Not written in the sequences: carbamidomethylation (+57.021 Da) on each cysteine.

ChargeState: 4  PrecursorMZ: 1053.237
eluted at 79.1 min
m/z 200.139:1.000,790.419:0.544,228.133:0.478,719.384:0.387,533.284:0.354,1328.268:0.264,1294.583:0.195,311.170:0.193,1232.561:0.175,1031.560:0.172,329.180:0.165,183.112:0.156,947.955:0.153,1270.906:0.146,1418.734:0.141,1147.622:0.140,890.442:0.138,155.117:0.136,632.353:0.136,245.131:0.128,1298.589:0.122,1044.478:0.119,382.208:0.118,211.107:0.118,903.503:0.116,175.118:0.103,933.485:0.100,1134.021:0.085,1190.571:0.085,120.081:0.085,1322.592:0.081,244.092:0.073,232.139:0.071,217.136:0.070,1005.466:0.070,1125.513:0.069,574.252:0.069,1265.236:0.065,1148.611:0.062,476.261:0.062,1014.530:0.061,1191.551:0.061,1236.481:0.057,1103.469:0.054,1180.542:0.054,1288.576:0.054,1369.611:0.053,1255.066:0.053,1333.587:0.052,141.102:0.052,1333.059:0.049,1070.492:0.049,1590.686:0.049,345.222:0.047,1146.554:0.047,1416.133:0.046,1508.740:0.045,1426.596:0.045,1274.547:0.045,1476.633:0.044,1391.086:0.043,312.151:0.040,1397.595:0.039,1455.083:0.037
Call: NLTAN[+0.9840]GVASREEEEISELQEDDRDQFSDQLASVGMLGR
Estimated probability: 0.80
Could also be: none in contention
Neutral mass: 4208.919 Da
Peak assignments: 120.081 = immonium F, 175.118 = y1, 200.139 = a2, 211.107 = b2-NH3, 217.136 = internal ML-CO, 228.133 = b2, 232.139 = y2, 244.092 = internal DQ, 245.131 = internal ML, 311.170 = b3-H2O, 312.151 = b3-NH3, 329.180 = b3, 345.222 = y3, 382.208 = b4-H2O, 476.261 = y4, 533.284 = y5, 632.353 = y6, 719.384 = y7, 790.419 = y8, 890.442 = y16²⁺, 903.503 = y9, 947.955 = y17²⁺, 1005.466 = y18²⁺, 1014.530 = y10-NH3, 1031.560 = y10, 1125.513 = y20-NH3²⁺, 1134.021 = y20²⁺, 1180.542 = y31³⁺, 1190.571 = y21²⁺, 1232.561 = y33³⁺, 1255.066 = y22²⁺, 1270.906 = y34³⁺, 1294.583 = y35³⁺, 1298.589 = y23²⁺, 1328.268 = y36³⁺, 1508.740 = y14

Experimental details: Origin (species): Mus musculus. Sample details: material: male germ cells; fraction: fraction 1. Digestion was done with trypsin. Which instrument and fragmentation? Q Exactive HF and HCD.